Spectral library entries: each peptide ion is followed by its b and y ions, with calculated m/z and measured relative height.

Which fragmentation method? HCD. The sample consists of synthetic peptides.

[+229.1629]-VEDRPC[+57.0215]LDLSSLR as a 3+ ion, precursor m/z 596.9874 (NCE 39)
175.119/77 [y1]
288.203/5 [y2]
329.239/19 [b1]
365.208/30 [b4++]
375.235/5 [y3]
413.735/3 [b5++]
458.281/25 [b2]
462.267/15 [y4]
493.750/5 [b6++]
530.776/12 [y9++]
550.292/2 [b7++]
573.308/37 [b3]
575.351/79 [y5]
607.805/100 [b8++]
608.827/52 [y10++]
664.348/15 [b9++]
666.340/26 [y11++]
690.378/33 [y6]
707.864/23 [b10++]
729.409/5 [b4]
730.862/8 [y12++]
751.380/34 [b11++]
803.462/14 [y7]
807.922/16 [b12++]
963.493/8 [y8]
1060.546/23 [y9]

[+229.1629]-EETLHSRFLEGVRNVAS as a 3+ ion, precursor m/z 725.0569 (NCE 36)
106.050/7 [y1]
177.087/9 [y2]
359.213/18 [b1]
420.227/21 [b5++]
463.743/10 [b6++]
488.255/12 [b2]
541.793/22 [b7++]
589.303/31 [b3]
624.346/18 [y11++]
645.368/7 [y6]
667.862/9 [y12++]
671.869/9 [b9++]
702.387/100 [b4]
736.392/41 [y13++]
764.901/32 [b11++]
792.934/7 [y14++]
831.432/16 [y8]
839.446/12 [b5]
843.458/18 [y15++]
907.979/19 [y16++]
944.516/15 [y9]
1091.584/24 [y10]

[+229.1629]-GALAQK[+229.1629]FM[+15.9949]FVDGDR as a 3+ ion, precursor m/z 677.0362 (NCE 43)
120.081/16 [immonium F]
175.119/79 [y1]
287.192/17 [b1]
290.146/3 [y2]
347.167/100 [y3]
358.229/33 [b2]
462.194/4 [y4]
471.313/27 [b3]
514.337/23 [b6++]
542.350/19 [b4]
561.263/3 [y5]
587.871/10 [b7++]
670.409/13 [b5]
708.331/6 [y6]

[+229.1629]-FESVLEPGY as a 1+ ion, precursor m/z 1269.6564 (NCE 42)
182.081/2 [y1]
239.103/2 [y2]
336.155/3 [y3]
377.239/27 [b1]
506.281/73 [b2]
593.313/100 [b3]
692.382/27 [b4]
805.466/7 [b5]
934.508/1 [b6]

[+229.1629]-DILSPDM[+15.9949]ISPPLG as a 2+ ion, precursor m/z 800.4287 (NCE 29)
189.123/1 [y2]
286.176/13 [y3]
345.197/2 [b1]
383.229/100 [y4]
458.281/3 [b2]
470.261/7 [y5]
571.365/9 [b3]
658.397/17 [b4]
870.477/7 [b6]
1017.512/6 [b7]
1130.596/9 [b8]
1217.629/33 [b9]

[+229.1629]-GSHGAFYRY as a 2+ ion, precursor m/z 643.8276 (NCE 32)
182.081/22 [y1]
284.656/42 [b4++]
287.192/23 [b1]
320.174/90 [b5++]
338.182/12 [y2]
374.224/44 [b2]
393.708/59 [b6++]
457.219/8 [y7++]
475.240/15 [b7++]
500.735/5 [y8++]
501.246/12 [y3]
511.283/39 [b3]
553.291/100 [b8++]
568.304/34 [b4]
639.341/79 [b5]
648.314/7 [y4]
719.351/11 [y5]
776.373/50 [y6]
786.410/64 [b6]
913.432/36 [y7]
949.473/35 [b7]
1000.464/21 [y8]

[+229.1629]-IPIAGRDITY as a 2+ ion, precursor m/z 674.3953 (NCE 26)
182.081/1 [y1]
283.129/4 [y2]
343.254/100 [b1]
419.279/3 [b6++]
476.793/12 [b7++]
503.272/3 [y9++]
533.335/4 [b8++]
553.391/3 [b3]
583.858/9 [b9++]
624.428/2 [b4]
724.362/1 [y6]
795.400/2 [y7]
1005.536/79 [y9]

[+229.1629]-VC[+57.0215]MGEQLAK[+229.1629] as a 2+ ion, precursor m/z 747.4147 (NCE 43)
329.239/100 [b1]
376.276/89 [y1]
447.313/74 [y2]
489.269/99 [b2]
560.397/36 [y3]
620.310/26 [b3]
677.331/29 [b4]
688.456/20 [y4]
806.374/58 [b5]
817.498/7 [y5]
874.520/19 [y6]
934.432/57 [b6]
1005.560/5 [y7]
1047.516/18 [b7]
1118.554/8 [b8]
1165.591/8 [y8]

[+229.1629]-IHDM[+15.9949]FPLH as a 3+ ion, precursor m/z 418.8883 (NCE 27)
156.077/100 [y1]
240.660/28 [b2++]
269.161/5 [y2]
298.174/51 [b3++]
343.254/19 [b1]
366.214/24 [y3]
371.691/54 [b4++]
388.176/2 [y6++]
445.226/63 [b5++]
456.705/2 [y7++]
480.313/15 [b2]
493.752/21 [b6++]
513.282/15 [y4]
550.294/7 [b7++]
595.340/10 [b3]
660.317/2 [y5]
742.376/5 [b4]
775.344/4 [y6]
889.444/12 [b5]

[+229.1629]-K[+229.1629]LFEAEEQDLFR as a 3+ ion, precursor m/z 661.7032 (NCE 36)
175.119/20 [y1]
294.218/13 [b1++]
322.187/4 [y2]
350.760/10 [b2++]
424.294/15 [b3++]
435.271/37 [y3]
488.815/30 [b4++]
524.334/14 [b5++]
550.298/3 [y4]
587.428/4 [b1]
588.855/28 [b6++]
653.376/26 [b7++]
678.357/10 [y5]
717.406/8 [b8++]
774.919/100 [b9++]
807.400/8 [y6]
831.461/8 [b10++]
904.995/6 [b11++]
936.442/7 [y7]
976.623/2 [b4]
1007.479/14 [y8]
1136.522/9 [y9]
1283.590/8 [y10]
1396.674/7 [y11]